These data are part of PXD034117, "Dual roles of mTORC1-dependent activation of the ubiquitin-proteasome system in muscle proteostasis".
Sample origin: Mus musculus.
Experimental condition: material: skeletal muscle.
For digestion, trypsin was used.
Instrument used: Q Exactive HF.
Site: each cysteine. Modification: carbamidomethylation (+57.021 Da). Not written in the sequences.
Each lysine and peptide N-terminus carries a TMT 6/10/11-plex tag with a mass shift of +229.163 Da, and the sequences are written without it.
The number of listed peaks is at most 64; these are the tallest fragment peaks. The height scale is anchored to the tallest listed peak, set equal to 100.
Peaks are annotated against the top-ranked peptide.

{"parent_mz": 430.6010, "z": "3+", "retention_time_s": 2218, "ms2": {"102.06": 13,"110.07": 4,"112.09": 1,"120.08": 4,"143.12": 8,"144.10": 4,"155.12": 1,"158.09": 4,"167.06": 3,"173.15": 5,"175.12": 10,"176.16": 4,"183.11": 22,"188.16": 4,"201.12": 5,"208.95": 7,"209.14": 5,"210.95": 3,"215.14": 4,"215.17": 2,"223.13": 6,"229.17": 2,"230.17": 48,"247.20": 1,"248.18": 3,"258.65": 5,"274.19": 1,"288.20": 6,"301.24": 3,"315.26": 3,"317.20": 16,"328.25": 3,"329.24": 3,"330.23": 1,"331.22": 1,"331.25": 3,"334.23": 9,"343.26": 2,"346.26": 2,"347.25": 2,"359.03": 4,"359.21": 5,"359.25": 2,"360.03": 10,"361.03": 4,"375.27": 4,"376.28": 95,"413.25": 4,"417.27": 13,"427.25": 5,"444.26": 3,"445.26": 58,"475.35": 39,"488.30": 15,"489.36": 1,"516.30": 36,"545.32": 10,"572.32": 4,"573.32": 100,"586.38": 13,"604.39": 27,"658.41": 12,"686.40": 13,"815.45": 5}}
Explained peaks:
376.28: y1 +K
475.35: y2 +V
604.39: y3 +E
317.20: b1 +S
445.26: b2 +Q
516.30: b3 +A
573.32: b4 +G
686.40: b5 +I
815.45: b6 +E
359.25: y1-NH3
586.38: y3-H2O
427.25: b2-H2O
417.27: a2
488.30: a3
545.32: a4
658.41: a5
102.06: immonium E
230.17: tag ion
Potential peptides:
1. SQAGIEVK	firm, 99%
Precursor mass error: +4.3 ppm
Share of listed intensity explained: 72%
Backbone bonds with an ion: 7 of 7
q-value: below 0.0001